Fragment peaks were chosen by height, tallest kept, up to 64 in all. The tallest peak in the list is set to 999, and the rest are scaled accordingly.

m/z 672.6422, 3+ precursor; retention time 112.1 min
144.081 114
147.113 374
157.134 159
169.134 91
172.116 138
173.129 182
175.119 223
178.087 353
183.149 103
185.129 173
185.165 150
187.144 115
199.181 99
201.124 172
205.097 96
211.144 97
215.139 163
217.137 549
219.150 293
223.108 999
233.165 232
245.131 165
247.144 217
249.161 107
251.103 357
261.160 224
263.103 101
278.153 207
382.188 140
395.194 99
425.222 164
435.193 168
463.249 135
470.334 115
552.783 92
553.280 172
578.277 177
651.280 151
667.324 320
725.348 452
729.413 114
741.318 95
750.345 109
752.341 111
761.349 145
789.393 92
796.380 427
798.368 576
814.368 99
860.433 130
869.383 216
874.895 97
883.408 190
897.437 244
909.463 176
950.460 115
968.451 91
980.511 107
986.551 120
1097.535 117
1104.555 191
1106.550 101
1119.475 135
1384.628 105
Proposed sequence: YSPFHTEEQVMNQFMK
Posterior probability: 0.99
PTMs: none
Formula: C90H130N22O27S2
Precursor mass error: +6.5 ppm
Share of listed intensity explained: 36%
Backbone bonds with an ion: 10 of 15
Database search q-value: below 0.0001
Precursor neutral mass: 2014.905 Da
Residues whose order the peaks leave open: Y1-S2, P3-F4, T6-Q9
Peak annotations:
mz,ion
147.113,y1
223.108,a2
251.103,b2
278.153,y2
382.188,internal PFH
425.222,y3
553.280,y4
667.324,y5
741.318,internal PFHTEE
752.341,y12-H2O++
761.349,y12++
798.368,y6
874.895,y14-NH3++
883.408,y14++
897.437,y7
1119.475,b9
1384.628,y11

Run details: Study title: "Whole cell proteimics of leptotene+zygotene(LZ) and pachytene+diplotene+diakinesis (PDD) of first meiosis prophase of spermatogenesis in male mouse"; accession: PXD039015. The sample is from Mus musculus. The proteins had been digested by trypsin. The spectra come from Q Exactive Plus, and fragmentation was by HCD.